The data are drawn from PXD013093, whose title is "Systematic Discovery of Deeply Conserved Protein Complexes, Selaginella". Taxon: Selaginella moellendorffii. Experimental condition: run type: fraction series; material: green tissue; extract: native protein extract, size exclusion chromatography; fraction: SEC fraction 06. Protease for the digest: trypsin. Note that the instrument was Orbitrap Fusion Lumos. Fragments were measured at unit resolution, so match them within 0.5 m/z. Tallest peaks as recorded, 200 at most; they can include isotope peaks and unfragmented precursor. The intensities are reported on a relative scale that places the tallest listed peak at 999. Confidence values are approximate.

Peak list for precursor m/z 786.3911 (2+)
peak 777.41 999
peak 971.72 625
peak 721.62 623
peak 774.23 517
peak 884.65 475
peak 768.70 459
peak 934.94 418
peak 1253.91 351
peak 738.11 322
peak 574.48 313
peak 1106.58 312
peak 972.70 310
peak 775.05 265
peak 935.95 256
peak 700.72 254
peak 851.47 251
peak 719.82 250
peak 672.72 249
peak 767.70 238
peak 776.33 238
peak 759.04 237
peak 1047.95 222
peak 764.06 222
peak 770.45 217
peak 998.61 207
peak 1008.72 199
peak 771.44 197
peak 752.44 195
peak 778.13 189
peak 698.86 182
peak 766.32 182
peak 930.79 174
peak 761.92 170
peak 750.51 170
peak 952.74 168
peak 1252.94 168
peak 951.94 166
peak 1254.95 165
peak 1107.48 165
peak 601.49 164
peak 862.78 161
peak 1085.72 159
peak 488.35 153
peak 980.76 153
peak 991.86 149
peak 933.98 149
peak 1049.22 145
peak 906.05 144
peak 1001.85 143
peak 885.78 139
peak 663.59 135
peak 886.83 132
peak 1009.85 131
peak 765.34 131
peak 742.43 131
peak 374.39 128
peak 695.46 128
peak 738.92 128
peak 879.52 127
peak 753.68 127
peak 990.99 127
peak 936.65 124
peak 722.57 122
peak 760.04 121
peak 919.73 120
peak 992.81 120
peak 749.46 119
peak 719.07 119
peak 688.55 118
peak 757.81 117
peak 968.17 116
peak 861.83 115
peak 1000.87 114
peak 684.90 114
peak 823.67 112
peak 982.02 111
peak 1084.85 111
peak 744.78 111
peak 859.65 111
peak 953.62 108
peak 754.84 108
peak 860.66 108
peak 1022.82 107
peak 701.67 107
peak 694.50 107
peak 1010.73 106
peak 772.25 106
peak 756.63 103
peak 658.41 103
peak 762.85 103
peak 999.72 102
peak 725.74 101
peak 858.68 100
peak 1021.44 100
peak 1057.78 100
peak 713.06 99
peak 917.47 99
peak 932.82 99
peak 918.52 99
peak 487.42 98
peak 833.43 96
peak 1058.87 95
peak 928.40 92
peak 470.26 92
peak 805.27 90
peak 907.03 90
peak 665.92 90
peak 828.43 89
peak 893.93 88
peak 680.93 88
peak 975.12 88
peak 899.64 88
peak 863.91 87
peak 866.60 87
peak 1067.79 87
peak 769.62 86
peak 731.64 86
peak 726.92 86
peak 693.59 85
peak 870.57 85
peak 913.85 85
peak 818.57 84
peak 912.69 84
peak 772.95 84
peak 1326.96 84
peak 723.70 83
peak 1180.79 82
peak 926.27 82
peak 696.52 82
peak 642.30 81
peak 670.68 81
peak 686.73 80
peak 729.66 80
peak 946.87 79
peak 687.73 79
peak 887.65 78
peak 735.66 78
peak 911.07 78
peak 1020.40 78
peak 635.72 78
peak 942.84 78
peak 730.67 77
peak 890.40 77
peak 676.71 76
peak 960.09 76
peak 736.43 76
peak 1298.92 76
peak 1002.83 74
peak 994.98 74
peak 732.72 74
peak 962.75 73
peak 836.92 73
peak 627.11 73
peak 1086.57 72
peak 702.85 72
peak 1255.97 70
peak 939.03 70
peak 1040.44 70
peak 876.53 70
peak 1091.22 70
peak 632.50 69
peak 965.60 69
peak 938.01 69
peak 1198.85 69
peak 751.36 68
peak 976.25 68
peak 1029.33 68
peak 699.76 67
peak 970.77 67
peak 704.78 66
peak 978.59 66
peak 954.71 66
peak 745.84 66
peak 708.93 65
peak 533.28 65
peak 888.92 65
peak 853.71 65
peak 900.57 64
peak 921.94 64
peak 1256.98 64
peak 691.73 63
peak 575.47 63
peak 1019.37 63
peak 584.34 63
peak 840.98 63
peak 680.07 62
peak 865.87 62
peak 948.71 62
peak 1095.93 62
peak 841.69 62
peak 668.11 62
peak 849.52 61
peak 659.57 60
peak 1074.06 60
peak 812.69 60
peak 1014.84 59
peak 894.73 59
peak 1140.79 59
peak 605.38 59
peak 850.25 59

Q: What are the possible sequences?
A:
  LDSGDLSYFSIQAR	almost certain

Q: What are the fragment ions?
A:
- 374.39: y(3)
- 487.42: y(4)
- 488.35: b(5)
- 574.48: y(5)
- 575.47: y(5) isotope
- 601.49: b(6)
- 688.55: b(7)
- 721.62: y(6)
- 722.57: y(6) isotope
- 777.41: p-H2O++
- 851.47: b(8)
- 884.65: y(7)
- 885.78: y(7) isotope
- 971.72: y(8)
- 972.70: y(8) isotope
- 998.61: b(9)
- 999.72: b(9) isotope
- 1085.72: b(10)
- 1086.57: b(10) isotope
- 1198.85: b(11)

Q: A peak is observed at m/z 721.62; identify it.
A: Assignment for m/z 721.62: y(6), i.e. the last 6 residues (FSIQAR), charge 1+.

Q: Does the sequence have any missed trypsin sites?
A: No missed sites.